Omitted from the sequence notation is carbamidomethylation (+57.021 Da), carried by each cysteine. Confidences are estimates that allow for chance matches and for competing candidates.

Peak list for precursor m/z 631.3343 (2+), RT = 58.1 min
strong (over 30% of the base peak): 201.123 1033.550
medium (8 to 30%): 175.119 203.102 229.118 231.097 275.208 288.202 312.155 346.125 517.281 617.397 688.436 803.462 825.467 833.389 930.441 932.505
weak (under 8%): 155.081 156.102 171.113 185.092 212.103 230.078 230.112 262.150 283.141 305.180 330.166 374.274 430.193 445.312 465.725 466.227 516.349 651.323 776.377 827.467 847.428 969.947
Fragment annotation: int AV = 171.113, a2+ = 201.123, int TE-CO = 203.102, b2+ = 229.118, int TE = 231.097, y2+ = 275.208, b3-H2O+ = 312.155, b3+ = 330.166, int TED = 346.125, y3+ = 374.274, y4+ = 445.312, y5+ = 516.349, y10++ = 517.281, y6+ = 617.397, y7+ = 688.436, y8+ = 803.462, y9+ = 932.505, y10+ = 1033.550
Peptide matches:
#1 DITEDATAAVKK - 0.99
Elemental formula: C53H92N14O21 | Error: -1.7 ppm | Share of listed intensity explained: 70% | Bonds covered: 9 of 11 | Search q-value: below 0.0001 | From protein: Phasin, PhaP (phaP, Q5LTW7) | Position in protein: 121-132 | Protein's organism: Ruegeria pomeroyi | Order not shown by the fragments: D1-I2

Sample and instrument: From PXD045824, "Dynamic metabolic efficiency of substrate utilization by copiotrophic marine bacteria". Organisms in this study: Alteromonas macleodii and Ruegeria pomeroyi DSS-3. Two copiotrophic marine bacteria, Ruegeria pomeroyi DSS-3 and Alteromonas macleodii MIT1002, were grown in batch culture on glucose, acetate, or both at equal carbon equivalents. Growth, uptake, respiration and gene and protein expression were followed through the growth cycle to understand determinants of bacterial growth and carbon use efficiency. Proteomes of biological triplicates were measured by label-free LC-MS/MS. The sample: strain: DSS-3; material: cells; medium: acetate. The protease here was trypsin. Note that the instrument was Orbitrap Fusion.